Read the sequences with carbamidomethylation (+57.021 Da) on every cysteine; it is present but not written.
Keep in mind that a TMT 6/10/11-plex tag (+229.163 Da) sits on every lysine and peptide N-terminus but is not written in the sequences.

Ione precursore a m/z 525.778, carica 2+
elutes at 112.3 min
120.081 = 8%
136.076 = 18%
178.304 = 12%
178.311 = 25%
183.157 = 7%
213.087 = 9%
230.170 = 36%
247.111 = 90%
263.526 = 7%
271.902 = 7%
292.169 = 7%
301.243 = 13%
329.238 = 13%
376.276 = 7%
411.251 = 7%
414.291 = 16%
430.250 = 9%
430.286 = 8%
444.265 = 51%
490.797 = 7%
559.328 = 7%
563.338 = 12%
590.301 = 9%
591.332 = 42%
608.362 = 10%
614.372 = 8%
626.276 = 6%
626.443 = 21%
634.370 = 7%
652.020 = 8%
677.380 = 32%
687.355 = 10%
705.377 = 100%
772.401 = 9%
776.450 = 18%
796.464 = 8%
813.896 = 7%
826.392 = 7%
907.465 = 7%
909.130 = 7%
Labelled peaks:
mz,ion
247.111,y2+
329.238,b1+
444.265,b2+
591.332,b3+
705.377,b4+
301.243,a1+
563.338,a3+
677.380,a4+
120.081,immonium F
230.170,tag ion
Proposed peptides:
1. VDFNVPM: good, 90%
Mods: only the fixed ones
Theoretical neutral mass: 1049.5419 Da
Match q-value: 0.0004
Observed mass: 1049.541 Da
Specificity: one end was not made by the enzyme

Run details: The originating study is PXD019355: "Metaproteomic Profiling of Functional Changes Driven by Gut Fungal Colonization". The analysed material came from Mus musculus. Gnotobiotic mice were colonized with a bacterial consortium, a fungal consortium, both, or kept germ-free to study how gut fungi change the host proteome. Jejunal tissue was analysed with TMT 6-plex labelling, with several samples mixed in each run. Sample conditions: material: jejunal tissue. The sample was digested using trypsin. These are HCD spectra acquired on Orbitrap Fusion Lumos.